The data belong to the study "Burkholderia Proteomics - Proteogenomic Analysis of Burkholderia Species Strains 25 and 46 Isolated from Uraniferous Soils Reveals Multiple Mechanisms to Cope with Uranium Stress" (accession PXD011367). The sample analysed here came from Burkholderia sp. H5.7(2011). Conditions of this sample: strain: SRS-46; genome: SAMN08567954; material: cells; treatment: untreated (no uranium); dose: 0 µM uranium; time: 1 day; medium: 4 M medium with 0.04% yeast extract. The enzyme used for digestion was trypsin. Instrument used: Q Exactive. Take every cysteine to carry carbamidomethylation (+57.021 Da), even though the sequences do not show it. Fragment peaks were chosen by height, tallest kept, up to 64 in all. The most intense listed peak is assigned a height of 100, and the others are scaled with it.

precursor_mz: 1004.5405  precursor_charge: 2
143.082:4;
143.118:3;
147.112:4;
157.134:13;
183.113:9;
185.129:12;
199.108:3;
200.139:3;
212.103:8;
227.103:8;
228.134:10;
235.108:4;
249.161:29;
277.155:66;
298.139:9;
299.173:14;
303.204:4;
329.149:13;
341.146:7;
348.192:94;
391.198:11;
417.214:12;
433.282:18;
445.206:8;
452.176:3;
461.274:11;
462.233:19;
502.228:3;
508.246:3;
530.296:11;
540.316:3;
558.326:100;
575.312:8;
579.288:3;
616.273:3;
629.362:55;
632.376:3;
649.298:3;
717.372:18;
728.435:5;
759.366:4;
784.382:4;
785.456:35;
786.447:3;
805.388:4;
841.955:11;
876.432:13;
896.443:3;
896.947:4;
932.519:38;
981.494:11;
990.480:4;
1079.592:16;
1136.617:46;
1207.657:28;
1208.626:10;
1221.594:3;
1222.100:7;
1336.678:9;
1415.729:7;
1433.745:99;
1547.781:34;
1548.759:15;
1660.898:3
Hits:
1. LYAINPEAGFFGVAPGTGVK - almost certain, 99%
PTMs: none; Chemical formula: C95H142N22O26; Monoisotopic mass: 2007.0466 Da; Precursor error: +9.9 ppm; Bond coverage: 16 of 19; Precursor neutral mass: 2007.066 Da; Residues whose order the peaks leave open: L1-Y2, G16-T17, G18-V19
Peak assignments: {"147.112": "y1+", "157.134": "AI-CO internal", "185.129": "AI internal", "199.108": "PE-CO internal", "200.139": "IN-CO internal", "212.103": "NP internal", "227.103": "PE internal", "228.134": "IN internal", "235.108": "YA internal", "249.161": "a2+", "277.155": "b2+", "298.139": "PEA internal", "299.173": "AIN internal", "303.204": "y3+", "341.146": "NPE internal", "348.192": "b3+", "433.282": "a4+", "461.274": "b4+", "462.233": "YAIN internal", "502.228": "PEAGF internal", "540.316": "y6-H2O+", "558.326": "y6+", "575.312": "b5+", "629.362": "y7+", "649.298": "PEAGFF internal", "717.372": "y15++", "728.435": "y8+", "784.382": "b7-NH3+", "785.456": "y9+", "932.519": "y10+", "1079.592": "y11+", "1136.617": "y12+", "1207.657": "y13+", "1336.678": "y14+", "1415.729": "y15-H2O+", "1433.745": "y15+", "1547.781": "b15+", "1660.898": "y17+"}